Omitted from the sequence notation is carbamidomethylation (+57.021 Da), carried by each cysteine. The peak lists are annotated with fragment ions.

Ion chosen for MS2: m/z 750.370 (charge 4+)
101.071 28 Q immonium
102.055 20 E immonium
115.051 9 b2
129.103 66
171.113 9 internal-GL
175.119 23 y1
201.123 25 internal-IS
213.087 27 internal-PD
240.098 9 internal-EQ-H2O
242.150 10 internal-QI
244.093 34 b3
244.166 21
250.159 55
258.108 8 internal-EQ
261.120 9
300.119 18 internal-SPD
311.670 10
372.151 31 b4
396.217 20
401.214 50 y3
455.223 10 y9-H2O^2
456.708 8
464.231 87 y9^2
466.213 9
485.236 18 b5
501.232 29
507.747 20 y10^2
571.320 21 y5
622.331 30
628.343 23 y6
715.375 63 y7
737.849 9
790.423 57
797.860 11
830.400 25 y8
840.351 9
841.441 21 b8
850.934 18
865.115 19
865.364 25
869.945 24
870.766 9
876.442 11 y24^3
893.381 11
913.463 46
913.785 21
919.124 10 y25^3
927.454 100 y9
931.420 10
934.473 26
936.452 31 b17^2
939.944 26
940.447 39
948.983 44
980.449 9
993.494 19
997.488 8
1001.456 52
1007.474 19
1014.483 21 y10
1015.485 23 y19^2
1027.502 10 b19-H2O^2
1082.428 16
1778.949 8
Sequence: GGEQIN[Deamidated]KIQQDSGCKVQISPDSGGLPER - fairly high, 90%; else GGEQINKIQ[Deamidated]QDSGCKVQISPDSGGLPER - very low, 5%
Elemental formula: C123H204N38O47S
Monoisotopic mass: 2997.4462 Da
Matched intensity: 50%
Backbone bonds with an ion: 15 of 27
From protein: Far upstream element-binding protein 2 (KHSRP, Q92945)
Taxon: Homo sapiens
Residues whose order the peaks leave open: N6-I8, Q10-Q17, G24-L25, P26-E27

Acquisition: Sample organism: Homo sapiens. Experimental condition: strain: K562; material: cytoplasmic fraction; extract: total protein; method: nanoLC-MS/MS Q Exactive Plus, data-dependent. Peptides were generated by digestion with trypsin. Fragmentation used: HCD.